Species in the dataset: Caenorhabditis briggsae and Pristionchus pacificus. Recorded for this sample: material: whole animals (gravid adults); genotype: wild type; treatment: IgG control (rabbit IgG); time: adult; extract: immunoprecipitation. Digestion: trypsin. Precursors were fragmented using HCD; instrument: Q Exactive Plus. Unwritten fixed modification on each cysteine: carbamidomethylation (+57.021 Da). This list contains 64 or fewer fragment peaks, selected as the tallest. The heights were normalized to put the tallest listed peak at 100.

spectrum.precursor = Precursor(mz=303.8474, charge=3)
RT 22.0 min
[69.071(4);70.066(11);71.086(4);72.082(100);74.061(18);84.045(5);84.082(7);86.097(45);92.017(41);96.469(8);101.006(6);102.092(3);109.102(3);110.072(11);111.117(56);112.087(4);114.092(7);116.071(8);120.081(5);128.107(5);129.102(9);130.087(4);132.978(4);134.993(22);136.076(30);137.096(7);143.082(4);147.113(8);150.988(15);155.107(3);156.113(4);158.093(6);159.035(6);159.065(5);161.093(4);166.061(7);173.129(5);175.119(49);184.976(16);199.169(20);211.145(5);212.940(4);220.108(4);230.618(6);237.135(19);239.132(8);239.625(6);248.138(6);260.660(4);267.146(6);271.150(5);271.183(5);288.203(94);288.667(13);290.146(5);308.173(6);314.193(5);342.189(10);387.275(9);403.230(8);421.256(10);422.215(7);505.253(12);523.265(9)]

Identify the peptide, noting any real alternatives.
VHANTVLR (confidence 99%)

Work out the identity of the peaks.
{"72.08": "V immonium", "74.06": "T immonium", "86.10": "L/I immonium", "110.07": "H immonium", "112.09": "R-NH3 immonium", "158.09": "y1-NH3", "175.12": "y1", "237.14": "b2", "288.20": "y2", "308.17": "b3", "387.28": "y3", "422.22": "b4", "505.25": "b5-H2O", "523.27": "b5"}

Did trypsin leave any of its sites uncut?
No site was missed.

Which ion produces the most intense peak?
The ion observed at m/z 72.082 is V immonium. It represents the immonium ion of valine.